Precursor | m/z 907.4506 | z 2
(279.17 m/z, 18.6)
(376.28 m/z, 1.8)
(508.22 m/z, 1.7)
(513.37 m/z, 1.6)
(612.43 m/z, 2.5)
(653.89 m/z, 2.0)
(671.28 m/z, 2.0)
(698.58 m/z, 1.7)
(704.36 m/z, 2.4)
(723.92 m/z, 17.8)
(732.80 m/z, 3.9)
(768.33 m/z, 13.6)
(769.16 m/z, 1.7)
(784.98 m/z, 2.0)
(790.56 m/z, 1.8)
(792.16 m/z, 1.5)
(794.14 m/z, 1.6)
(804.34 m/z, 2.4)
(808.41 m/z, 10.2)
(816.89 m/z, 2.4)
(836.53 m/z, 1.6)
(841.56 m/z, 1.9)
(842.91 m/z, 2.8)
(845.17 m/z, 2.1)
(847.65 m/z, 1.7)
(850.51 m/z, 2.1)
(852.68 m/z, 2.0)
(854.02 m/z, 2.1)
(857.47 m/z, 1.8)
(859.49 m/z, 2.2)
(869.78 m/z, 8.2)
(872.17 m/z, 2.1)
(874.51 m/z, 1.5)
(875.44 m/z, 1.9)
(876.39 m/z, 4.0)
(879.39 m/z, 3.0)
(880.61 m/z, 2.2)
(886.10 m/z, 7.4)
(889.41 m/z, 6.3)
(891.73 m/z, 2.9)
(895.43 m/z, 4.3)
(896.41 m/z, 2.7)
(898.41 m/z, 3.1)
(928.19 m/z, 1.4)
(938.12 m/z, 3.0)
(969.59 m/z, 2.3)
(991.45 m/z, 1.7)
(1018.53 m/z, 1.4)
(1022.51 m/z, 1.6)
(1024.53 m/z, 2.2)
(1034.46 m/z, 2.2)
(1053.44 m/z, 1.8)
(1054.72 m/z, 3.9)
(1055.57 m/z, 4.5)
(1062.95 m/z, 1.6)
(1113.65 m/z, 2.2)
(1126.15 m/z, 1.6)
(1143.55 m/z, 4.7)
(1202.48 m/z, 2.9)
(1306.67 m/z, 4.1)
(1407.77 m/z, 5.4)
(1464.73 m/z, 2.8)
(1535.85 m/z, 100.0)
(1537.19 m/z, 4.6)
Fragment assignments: [(279.17, "y2"), (508.22, "y5"), (513.37, "b3"), (612.43, "b4"), (671.28, "y6"), (898.41, "precursor-H2O++"), (1143.55, "b9"), (1202.48, "y11"), (1306.67, "b10"), (1407.77, "b11"), (1464.73, "b12"), (1535.85, "b13")]
Call: (tmt)-IGIVGGC(cam)QEYTGAPY [0.99]
Mods: a TMT 6/10/11-plex tag on the N-terminus and carbamidomethylation on C7; Chemical formula: C78[13C]4H125N18[15N]O25S; Calculated monoisotopic mass: 1812.8919 Da; Bonds covered: 7 of 14; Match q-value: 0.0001; Precursor neutral mass: 1812.887 Da

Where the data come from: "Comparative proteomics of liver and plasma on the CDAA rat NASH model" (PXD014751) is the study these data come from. The sample was taken from Rattus norvegicus. Experimental condition: strain: Han Wistar (RjHan:WI); time: 12 weeks on diet; diet: CDAA and CSAA animals mixed in one TMT plex. The protease here was trypsin. MS instrument: Orbitrap Fusion Lumos | fragmentation: CID. MS2 resolution: low (0.5 m/z tolerance).